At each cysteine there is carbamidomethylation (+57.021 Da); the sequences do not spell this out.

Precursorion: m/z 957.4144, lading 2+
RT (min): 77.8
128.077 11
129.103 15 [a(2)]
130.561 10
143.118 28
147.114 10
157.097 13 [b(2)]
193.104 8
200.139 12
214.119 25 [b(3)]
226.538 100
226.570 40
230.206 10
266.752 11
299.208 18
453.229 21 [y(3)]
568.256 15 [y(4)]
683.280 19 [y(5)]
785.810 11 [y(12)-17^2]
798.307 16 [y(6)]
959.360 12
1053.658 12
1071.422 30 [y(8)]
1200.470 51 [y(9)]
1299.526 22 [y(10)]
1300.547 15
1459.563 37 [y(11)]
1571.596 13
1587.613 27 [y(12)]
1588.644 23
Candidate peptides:
* GVGIQCVELCDDDFMR - 99%
Mods: only the fixed ones; Chemical formula: C78H124N22O28S3; Monoisotopic mass: 1912.8118 Da; Error: +1.3 ppm; Explained intensity: 48%; Cleavages seen: 11 of 15; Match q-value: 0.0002

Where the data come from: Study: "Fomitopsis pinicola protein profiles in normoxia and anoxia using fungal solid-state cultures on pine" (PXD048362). Material from Fomitopsis pinicola was analysed. The protease here was trypsin. Source instrument: Orbitrap Exploris 480.